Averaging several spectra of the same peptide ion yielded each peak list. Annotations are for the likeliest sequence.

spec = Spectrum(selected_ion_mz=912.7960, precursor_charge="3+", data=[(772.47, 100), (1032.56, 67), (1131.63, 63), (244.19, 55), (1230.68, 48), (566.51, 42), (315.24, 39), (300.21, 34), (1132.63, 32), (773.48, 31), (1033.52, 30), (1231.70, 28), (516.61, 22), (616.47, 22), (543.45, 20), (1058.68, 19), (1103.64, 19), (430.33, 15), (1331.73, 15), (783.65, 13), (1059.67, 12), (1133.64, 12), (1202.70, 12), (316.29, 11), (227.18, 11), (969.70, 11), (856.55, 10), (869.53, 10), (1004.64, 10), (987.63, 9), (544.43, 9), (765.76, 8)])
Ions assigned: y2 at 244.19, y3 at 430.33, y4 at 543.45, y8 at 987.63, y9 at 1058.68, b7 at 772.47, b8 at 869.53, b9 at 1032.56, b10 at 1131.63, b10++ at 566.51, b11 at 1230.68, b12 at 1331.73, b14++ at 783.65, y2-NH3 at 227.18, y8-H2O at 969.70, a9 at 1004.64, a10 at 1103.64, a11 at 1202.70, y4 isotope at 544.43, b7 isotope at 773.48, b9 isotope at 1033.52, y9 isotope at 1059.67, b10 isotope at 1132.63, b11 isotope at 1231.70
Possible identities: {"RPASNMDPYVVTSM(+15.99)IAETTIIWKP": 0.99}
Theoretical neutral mass: 2735.3663 Da; Intensity explained: 81%; Backbone bonds with an ion: 12 of 23; Protein: Glutamine synthetase root isozyme 3 (GLN4, P38561); Organism: Zea mays; Residues whose order the peaks leave open: R1-D7, S13-M14, E17-I20, K23-P24

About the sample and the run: The sample comes from Zea mays. Note that fragmentation was by HCD. Fragment m/z values are accurate only to about 0.5.